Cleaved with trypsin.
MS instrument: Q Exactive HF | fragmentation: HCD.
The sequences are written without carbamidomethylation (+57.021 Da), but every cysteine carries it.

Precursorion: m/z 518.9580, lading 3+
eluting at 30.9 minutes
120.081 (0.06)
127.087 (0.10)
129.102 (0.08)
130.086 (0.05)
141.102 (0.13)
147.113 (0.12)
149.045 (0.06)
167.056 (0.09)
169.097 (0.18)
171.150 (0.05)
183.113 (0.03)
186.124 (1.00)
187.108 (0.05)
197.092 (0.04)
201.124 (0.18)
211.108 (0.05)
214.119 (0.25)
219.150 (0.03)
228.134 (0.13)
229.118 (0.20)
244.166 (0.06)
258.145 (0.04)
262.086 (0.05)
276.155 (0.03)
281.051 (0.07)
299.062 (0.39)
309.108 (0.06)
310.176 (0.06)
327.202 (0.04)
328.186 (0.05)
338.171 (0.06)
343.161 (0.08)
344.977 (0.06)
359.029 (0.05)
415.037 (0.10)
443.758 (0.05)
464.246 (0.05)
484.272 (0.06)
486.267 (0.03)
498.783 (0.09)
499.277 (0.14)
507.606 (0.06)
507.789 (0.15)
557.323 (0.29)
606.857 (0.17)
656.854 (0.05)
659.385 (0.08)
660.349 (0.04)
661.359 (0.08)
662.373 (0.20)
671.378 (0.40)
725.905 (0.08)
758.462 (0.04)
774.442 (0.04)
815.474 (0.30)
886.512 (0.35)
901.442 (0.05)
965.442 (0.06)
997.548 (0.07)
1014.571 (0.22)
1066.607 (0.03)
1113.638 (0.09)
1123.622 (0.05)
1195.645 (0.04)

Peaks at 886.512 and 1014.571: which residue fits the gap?
The spacing of 128.059 matches glutamine (Q), whose residue mass is 128.059.

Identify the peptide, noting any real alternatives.
NVEVVQAGVNRLEK (0.99)

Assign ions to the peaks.
y1 147.113; y2 276.155; y5 659.385; y7 815.474; y8 886.512; y8^2 443.758; y9 1014.571; y9^2 507.789; y10 1113.638; y10^2 557.323; y11^2 606.857; y12^2 671.378; b2 214.119; b3 343.161; y1-H2O 129.102; y1-NH3 130.086; y2-H2O 258.145; y9-NH3 997.548; y9-H2O^2 498.783; y9-NH3^2 499.277; y12-H2O^2 662.373; b2-NH3 197.092; a2 186.124; internal VE-CO 201.124; internal VE-H2O 211.108; internal VQ 228.134; internal VE 229.118; internal VEV-H2O 310.176; internal VVQ 327.202; internal VEV 328.186

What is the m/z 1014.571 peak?
m/z 1014.571, ion y9, the last 9 residues (QAGVNRLEK), charge 1+.

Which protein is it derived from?
tRNA (guanine(46)-N(7))-methyltransferase (cbiT, P73547), residues 192 to 205.